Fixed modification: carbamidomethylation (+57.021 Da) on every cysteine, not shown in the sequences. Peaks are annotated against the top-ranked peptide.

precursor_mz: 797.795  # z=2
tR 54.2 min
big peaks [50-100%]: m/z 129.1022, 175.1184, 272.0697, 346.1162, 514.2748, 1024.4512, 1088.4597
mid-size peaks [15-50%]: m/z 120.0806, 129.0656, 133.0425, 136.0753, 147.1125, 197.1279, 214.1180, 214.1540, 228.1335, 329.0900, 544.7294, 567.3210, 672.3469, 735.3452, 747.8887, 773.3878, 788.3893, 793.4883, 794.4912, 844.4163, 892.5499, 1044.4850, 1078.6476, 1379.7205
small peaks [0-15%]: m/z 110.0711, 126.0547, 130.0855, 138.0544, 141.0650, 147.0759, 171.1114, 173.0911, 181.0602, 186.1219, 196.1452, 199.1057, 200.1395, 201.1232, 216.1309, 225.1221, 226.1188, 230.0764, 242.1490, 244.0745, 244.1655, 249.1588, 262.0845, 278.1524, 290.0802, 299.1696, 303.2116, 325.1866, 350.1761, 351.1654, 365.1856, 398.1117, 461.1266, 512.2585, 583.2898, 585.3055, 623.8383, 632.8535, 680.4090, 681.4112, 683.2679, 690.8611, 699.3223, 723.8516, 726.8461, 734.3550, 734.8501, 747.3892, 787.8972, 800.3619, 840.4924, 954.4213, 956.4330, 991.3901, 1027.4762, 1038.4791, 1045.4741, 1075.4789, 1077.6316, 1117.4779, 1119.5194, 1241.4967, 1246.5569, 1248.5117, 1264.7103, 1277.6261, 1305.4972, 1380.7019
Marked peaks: 147.1125 -> y1+ +K | 278.1524 -> y2+ +M | 365.1856 -> y3+ +S | 512.2585 -> y4+ +F | 583.2898 -> y5+ +A | 991.3901 -> y8+ +TCM[Oxidation] | 1088.4597 -> y9+ +P | 544.7294 -> y9++ | 1248.5117 -> y10+ +C | 1305.4972 -> y11+ +G | 290.0802 -> b2+ +EC | 129.1022 -> y1-H2O+ | 130.0855 -> y1-NH3+ | 1024.4512 -> y9-CH4SO+ | 272.0697 -> b2-H2O+ | 329.0900 -> b3-H2O+ | 262.0845 -> a2+ | 120.0806 -> Imm-F | 133.0425 -> Imm-C(cam)
Leading candidate: ECGCPTCM[Oxidation]AFSMK (secure)
Mods: oxidation on M8
Molecular formula: C62H99N17O22S5
Calculated mass: 1593.5754 Da
Observed mass: 1593.575 Da
Stretches of unproven order: E1-C2, T6-M8

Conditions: The proteins were cleaved with trypsin.